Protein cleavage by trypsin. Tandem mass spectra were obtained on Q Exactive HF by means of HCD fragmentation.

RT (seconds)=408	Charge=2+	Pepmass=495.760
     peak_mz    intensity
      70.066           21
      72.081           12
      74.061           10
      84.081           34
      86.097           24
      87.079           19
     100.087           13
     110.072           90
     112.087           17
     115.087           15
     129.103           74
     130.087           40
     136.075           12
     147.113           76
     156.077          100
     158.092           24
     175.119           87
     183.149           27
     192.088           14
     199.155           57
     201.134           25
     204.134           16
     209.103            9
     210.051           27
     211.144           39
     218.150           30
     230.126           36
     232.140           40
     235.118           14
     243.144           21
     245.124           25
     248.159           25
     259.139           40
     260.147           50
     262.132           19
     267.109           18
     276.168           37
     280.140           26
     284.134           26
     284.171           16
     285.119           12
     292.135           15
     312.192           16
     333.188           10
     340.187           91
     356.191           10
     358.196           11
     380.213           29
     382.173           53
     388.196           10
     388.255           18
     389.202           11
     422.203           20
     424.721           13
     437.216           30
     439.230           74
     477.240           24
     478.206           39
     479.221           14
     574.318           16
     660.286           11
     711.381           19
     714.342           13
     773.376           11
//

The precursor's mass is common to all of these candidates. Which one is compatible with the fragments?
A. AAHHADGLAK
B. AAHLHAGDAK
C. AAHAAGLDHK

A; AAHHADGLAK.

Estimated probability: 0.99
Fragment annotation:
m/z 84.081: immonium K-NH3
m/z 86.097: immonium L/I
m/z 110.072: immonium H
m/z 115.087: a2
m/z 129.103: y1-H2O
m/z 130.087: y1-NH3
m/z 147.113: y1
m/z 218.150: y2
m/z 243.144: y5-H2O(2+)
m/z 262.132: b3-H2O
m/z 280.140: b3
m/z 356.191: y7(2+)
m/z 388.255: y4
m/z 424.721: y8(2+)
m/z 574.318: y6
m/z 660.286: b7
m/z 711.381: y7
m/z 773.376: b8